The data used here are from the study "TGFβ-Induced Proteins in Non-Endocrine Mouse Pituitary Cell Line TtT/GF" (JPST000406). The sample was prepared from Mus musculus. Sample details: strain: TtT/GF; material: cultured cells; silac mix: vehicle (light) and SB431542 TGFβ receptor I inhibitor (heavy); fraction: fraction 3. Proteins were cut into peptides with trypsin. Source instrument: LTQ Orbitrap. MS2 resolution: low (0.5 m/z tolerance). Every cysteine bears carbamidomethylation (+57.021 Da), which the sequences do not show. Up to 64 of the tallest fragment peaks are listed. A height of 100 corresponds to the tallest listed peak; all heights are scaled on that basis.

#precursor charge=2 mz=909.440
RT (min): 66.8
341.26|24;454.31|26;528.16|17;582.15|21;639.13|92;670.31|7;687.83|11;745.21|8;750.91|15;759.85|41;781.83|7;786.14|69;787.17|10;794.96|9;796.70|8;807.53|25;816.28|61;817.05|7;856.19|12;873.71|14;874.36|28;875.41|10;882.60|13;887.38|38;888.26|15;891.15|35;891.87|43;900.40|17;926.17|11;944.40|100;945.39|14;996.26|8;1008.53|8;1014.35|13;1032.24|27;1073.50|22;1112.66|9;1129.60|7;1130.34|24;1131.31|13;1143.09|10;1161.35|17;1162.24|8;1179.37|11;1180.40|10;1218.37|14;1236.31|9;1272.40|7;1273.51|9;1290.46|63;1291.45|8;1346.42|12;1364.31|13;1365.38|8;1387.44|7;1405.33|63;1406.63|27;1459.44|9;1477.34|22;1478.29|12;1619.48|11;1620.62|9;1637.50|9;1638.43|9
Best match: SVLLDCGEGTFGQLCR(+6), 0.99
Calculated mass: 1816.8543 Da
Backbone bonds with an ion: 14 of 15
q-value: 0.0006
Source protein: Zinc phosphodiesterase ELAC protein 2 (Elac2, Q80Y81)
Location: 507-522
Taxon: Mus musculus
Measured neutral mass: 1816.865 Da
Annotation: 944.40 -> y8 | 639.13 -> y5 | 786.14 -> y6 | 1290.46 -> y11 | 1405.33 -> y12 | 816.28 -> y14++ | 759.85 -> y13++ | 887.38 -> y7 | 874.36 -> b8 | 1032.24 -> b10 | 454.31 -> y3 | 1130.34 -> y10 | 341.26 -> y2 | 1073.50 -> y9 | 582.15 -> y4 | 528.16 -> b5 | 1161.35 -> b11-H2O | 900.40 -> parent-H2O++ | 888.26 -> y7 M+1 | 1218.37 -> b12-H2O | 945.39 -> y8 M+1 | 1364.31 -> b13 | 1131.31 -> y10 M+1 | 1014.35 -> b10-H2O | 1346.42 -> b13-H2O | 856.19 -> b8-H2O | 1619.48 -> b15-H2O | 1179.37 -> b11 | 787.17 -> y6 M+1 | 1180.40 -> b11 M+1 | 875.41 -> b8 M+1 | 1638.43 -> b15 M+1 | 1273.51 -> y11-NH3 | 1637.50 -> b15 | 1459.44 -> b14-H2O | 1236.31 -> b12 | 1162.24 -> b11-H2O M+1 | 1291.45 -> y11 M+1 | 1365.38 -> b13 M+1 | 745.21 -> b7 | 1272.40 -> y11-H2O | 1387.44 -> y12-H2O | 670.31 -> b6-H2O